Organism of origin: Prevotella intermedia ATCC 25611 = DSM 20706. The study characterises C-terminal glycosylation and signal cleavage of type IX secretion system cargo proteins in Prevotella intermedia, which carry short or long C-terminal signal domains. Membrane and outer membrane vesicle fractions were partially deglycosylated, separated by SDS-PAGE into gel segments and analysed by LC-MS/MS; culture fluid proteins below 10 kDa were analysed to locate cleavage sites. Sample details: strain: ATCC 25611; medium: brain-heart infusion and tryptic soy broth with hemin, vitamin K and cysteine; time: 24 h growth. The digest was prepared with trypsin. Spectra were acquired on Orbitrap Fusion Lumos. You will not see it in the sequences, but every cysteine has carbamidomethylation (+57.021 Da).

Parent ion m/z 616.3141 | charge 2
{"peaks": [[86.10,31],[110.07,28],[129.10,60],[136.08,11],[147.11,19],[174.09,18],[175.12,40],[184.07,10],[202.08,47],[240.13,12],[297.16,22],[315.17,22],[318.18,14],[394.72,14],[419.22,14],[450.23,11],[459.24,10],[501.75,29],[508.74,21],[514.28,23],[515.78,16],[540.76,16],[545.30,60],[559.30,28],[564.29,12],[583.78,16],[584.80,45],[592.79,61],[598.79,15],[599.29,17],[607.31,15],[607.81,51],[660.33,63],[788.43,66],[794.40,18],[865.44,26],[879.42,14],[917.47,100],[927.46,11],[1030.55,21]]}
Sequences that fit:
* NSIEKDGALER (very likely, 90%)
Molecular formula: C50H86N16O20
Calculated monoisotopic mass: 1230.6204 Da
Error: -5.5 ppm
Share of listed intensity explained: 57%
Bond coverage: 7 of 10
Neutral mass: 1230.614 Da
Order taken from the database: G7-E10
Labelled peaks: 175.12 y1+ +R, 545.30 y5+, 660.33 y6+ +D, 788.43 y7+ +K, 394.72 y7++, 917.47 y8+ +E, 459.24 y8++, 1030.55 y9+ +I, 515.78 y9++, 559.30 y10++ +S, 202.08 b2+ +NS, 315.17 b3+ +I, 450.23 y8-H2O++, 184.07 b2-H2O+, 297.16 b3-H2O+, 174.09 a2+, 607.31 precursor-H2O++, 607.81 precursor-NH3++, 86.10 immonium L/I